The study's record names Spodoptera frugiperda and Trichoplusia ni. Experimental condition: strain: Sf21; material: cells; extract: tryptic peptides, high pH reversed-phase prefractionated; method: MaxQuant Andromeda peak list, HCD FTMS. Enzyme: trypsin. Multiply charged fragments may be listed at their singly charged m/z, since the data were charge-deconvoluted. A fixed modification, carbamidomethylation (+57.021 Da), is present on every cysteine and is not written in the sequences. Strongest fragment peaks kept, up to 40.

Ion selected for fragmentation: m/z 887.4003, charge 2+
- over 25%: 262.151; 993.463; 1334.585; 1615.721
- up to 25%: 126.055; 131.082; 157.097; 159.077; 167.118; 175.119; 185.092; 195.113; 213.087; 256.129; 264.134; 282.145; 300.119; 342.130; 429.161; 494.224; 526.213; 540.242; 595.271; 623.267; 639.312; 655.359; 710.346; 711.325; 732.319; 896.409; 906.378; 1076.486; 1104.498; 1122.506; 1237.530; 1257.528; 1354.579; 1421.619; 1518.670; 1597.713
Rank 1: SAPPSPDEPGEAVYDSR (prob. 99%)
Elemental formula: C75H112N20O30
Precursor mass error: +0.4 ppm
Intensity explained: 93%
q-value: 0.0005
Measured neutral mass: 1772.786 Da
Stretches of unproven order: S1-A2, G10-E11, Y14-D15
Peak labels: {"175.119": "y1", "262.151": "y2", "540.242": "y4", "639.312": "y5", "710.346": "y6", "896.409": "y8", "993.463": "y9", "1122.506": "y10", "1237.530": "y11", "1334.585": "y12", "1421.619": "y13", "1518.670": "y14", "1615.721": "y15", "159.077": "b2", "256.129": "b3", "1104.498": "y10-H2O", "1597.713": "y15-H2O", "131.082": "a2", "157.097": "int(PS-CO)", "167.118": "int(PP-CO)", "185.092": "int(PS)", "195.113": "int(PP)", "213.087": "int(PD)", "264.134": "int(PPS-H2O)", "282.145": "int(PPS)", "300.119": "int(SPD)", "342.130": "int(PDE)", "429.161": "int(SPDE)", "494.224": "int(PPSPD)", "526.213": "int(PSPDE)", "623.267": "int(PPSPDE)"}